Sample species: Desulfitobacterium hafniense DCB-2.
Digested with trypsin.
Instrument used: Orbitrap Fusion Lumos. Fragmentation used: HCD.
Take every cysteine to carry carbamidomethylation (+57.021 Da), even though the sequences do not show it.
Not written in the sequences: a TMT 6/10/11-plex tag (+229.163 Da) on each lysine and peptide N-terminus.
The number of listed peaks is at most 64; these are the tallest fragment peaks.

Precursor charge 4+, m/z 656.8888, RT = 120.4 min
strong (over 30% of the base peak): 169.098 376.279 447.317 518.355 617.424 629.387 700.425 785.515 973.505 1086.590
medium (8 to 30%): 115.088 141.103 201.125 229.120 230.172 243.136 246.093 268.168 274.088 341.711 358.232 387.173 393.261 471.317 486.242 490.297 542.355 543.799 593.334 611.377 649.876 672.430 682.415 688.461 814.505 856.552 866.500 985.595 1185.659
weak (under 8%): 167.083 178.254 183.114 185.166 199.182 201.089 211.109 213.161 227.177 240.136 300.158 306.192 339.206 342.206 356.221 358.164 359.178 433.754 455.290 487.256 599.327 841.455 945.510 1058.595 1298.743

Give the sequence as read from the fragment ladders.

The precursor sits at m/z 656.8888 with charge 4+, so the neutral mass is 2623.526 Da.

y ions read from the C-terminal end; the starting point is water plus a proton (19.018):
y1 376.279: +357.261 = K(+229.16)
y2 447.317: +71.038 = A
y3 518.355: +71.038 = A
y4 617.424: +99.069 = V
y5 688.461: +71.037 = A
y6 785.515: +97.054 = P
y7 856.552: +71.037 = A
y8 985.595: +129.043 = E
MH+ exceeds the last y ion by 1638.94, corresponding to unidentified residues

Starting from a proton (1.007), the b series reads from the N-terminus:
b1 358.232: +357.225 = Q with the terminal +229.16
b2 471.317: +113.085 = L/I
b3 542.355: +71.038 = A
b4 629.387: +87.032 = S
b5 700.425: +71.038 = A
b 973.505: +273.080 = unidentified residues
b 1086.590: +113.085 = L/I
b 1185.659: +99.069 = V
b 1298.743: +113.084 = L/I

The complement of y 985.595 lies 341.20 from b 1298.743: unidentified residues

Putting the steps together: QLASA{273.080}LVL{341.20}EAPAVAAK. This is not a full sequence. Each L may be isoleucine.

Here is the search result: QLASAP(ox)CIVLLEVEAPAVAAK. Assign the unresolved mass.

P(ox)C(cam) accounts for the 273.080 gap (calc. 273.078).
LEV accounts for the 341.20 gap (calc. 341.195).
Its calculated mass is 2623.502 Da, and the precursor gives 2623.526.

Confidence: strong
What each peak is: 141.103 int. AP-CO | 169.098 int. AP | 185.166 int. IV-CO | 199.182 int. LL-CO | 201.089 int. EA | 201.125 int. EV-CO | 211.109 int. EV-H2O | 213.161 int. IV | 227.177 int. LL | 229.120 int. EV | 230.172 intact tag | 240.136 int. APA | 243.136 int. LE | 246.093 int. P(ox)C-CO | 268.168 int. PAV | 274.088 int. P(ox)C | 300.158 int. VEA | 339.206 int. APAV | 342.206 int. LEV | 356.221 int. LLE | 358.164 int. EVE | 358.232 b1 | 376.279 y1 | 387.173 int. P(ox)CI | 393.261 y6^2 | 447.317 y2 | 455.290 int. VLLE | 471.317 b2 | 486.242 int. P(ox)CIV | 518.355 y3 | 542.355 b3 | 599.327 int. P(ox)CIVL | 611.377 b4-H2O | 617.424 y4 | 629.387 b4 | 672.430 a5 | 682.415 b5-H2O | 688.461 y5 | 700.425 b5 | 785.515 y6 | 856.552 y7 | 945.510 a7 | 973.505 b7 | 985.595 y8 | 1058.595 a8 | 1086.590 b8 | 1185.659 b9 | 1298.743 b10